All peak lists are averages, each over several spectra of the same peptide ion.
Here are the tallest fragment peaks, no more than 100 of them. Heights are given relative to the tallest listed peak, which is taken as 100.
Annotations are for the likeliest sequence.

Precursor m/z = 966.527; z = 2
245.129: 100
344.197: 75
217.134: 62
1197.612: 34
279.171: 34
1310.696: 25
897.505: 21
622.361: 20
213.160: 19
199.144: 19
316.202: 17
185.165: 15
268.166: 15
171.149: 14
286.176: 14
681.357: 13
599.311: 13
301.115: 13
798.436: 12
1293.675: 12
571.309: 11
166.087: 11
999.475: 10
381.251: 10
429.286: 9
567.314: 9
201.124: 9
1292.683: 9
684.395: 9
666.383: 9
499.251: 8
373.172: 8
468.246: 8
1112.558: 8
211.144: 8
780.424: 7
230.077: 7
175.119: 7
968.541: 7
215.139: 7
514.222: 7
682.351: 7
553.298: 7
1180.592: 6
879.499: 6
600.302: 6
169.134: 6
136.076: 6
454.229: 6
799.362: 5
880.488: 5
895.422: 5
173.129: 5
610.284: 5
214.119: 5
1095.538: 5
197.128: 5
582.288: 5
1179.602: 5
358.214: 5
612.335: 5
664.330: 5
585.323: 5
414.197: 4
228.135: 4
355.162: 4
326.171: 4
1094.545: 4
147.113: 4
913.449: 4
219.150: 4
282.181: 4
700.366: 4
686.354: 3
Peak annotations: {"internal PFV": 344.197, "b12": 1197.612, "y2": 279.171, "b13": 1310.696, "b9": 897.505, "y5": 622.361, "b2": 199.144, "b3-H2O": 268.166, "a2": 171.149, "b3": 286.176, "internal AND": 301.115, "b8": 798.436, "b13-NH3": 1293.675, "b6": 571.309, "y1": 166.087, "b4-H2O": 381.251, "b13-H2O": 1292.683, "b7": 684.395, "b7-H2O": 666.383, "internal SIGD": 373.172, "b8-H2O": 780.424, "b10": 968.541, "b6-H2O": 553.298, "b12-NH3": 1180.592, "b9-H2O": 879.499, "b9-H2O 13C": 880.488, "b12-H2O": 1179.602, "internal LPF": 358.214, "internal ANDL": 414.197, "internal DLP": 326.171}
Candidate sequences:
  VVSIGDINVANDLPFVLF (99%)
Modifications: none
Theoretical neutral mass: 1931.0404 Da
Bonds covered: 11 of 17
Protein match: 2-dehydro-3-deoxyphosphooctonate aldolase (kdsA, P0A715)
Location: 5-22
Residues whose order the peaks leave open: I4-D6, N11-D12, P14-V16

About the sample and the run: Organism(s): Escherichia coli. Ions fragmented via HCD.